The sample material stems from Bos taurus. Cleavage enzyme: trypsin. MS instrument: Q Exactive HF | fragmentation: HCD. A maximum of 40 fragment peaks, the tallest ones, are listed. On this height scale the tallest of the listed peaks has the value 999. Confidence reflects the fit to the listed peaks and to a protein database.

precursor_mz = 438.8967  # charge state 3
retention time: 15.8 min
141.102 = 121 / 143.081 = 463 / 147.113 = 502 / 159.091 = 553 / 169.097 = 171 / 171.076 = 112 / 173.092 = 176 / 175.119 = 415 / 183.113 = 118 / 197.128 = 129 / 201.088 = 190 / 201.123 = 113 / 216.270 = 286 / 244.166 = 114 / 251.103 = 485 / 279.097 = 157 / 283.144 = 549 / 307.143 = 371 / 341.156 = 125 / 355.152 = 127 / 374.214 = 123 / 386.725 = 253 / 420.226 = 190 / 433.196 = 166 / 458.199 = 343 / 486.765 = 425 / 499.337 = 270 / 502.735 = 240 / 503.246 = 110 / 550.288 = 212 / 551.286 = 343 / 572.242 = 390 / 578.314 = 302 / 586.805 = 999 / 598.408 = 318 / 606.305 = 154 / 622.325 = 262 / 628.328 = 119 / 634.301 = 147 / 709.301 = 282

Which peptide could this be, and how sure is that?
{"AAAEAELREAQR": "99%"}

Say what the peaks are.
[(143.081, "b2"), (175.119, "y1"), (374.214, "y3"), (386.725, "y6(2+)"), (486.765, "y8(2+)"), (551.286, "y9(2+)"), (586.805, "y10(2+)"), (622.325, "y11(2+)")]